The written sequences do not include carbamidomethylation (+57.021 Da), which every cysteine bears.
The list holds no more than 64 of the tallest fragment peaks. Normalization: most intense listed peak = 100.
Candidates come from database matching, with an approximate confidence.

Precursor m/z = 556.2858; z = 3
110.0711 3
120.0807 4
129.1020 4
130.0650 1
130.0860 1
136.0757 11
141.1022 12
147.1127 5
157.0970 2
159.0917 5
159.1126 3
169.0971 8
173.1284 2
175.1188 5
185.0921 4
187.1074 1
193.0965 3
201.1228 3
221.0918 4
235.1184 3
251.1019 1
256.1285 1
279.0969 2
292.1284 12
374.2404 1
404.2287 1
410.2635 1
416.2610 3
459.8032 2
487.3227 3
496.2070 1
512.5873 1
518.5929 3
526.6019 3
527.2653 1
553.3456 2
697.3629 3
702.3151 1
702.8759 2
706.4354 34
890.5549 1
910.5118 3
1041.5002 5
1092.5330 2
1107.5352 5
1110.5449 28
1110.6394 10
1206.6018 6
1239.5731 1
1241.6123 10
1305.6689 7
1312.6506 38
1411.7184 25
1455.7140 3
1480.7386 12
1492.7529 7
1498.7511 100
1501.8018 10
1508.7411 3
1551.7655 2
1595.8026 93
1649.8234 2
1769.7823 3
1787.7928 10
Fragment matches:
| m/z | ion |
|---|---|
| 129.10 | y1-H2O |
| 130.09 | y1-NH3 |
| 141.10 | a2 |
| 147.11 | y1 |
| 157.10 | internal-VG |
| 159.11 | internal-SV-CO |
| 169.10 | b2 |
| 173.13 | internal-TV-CO |
| 185.09 | internal-PS |
| 187.11 | internal-SV |
| 201.12 | internal-TV |
| 251.10 | internal-D[Cation:Na]L |
| 256.13 | b3 |
| 374.24 | y3 |
| 487.32 | y4 |
| 697.36 | y13-H2O^2+ |
| 1041.50 | y9 |
| 1241.61 | y11 |
| 1312.65 | y12 |
| 1411.72 | y13 |
| 1480.74 | y14-H2O |
| 1498.75 | y14 |
| 1595.80 | y15 |
Hits:
- APSVATVGSICDLNLK with a sodium ion in place of a proton (+21.982 Da) (unlocalised): 0.90
From protein: Filamin-B (FLNB, O75369)
Protein positions: 2105-2120
Protein's organism: Homo sapiens

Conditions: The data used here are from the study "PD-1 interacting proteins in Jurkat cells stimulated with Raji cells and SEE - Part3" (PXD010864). In terms of species, the sample is from Homo sapiens. Recorded for this sample: strain: Jurkat T cells with Raji B cells; material: cell lysate; extract: Strep-Tactin affinity purification of PD-1 complexes. Protease: trypsin. These spectra were measured on Orbitrap Fusion Lumos. Processing: isotope clusters collapsed and converted to charge 1; other peaks left as measured.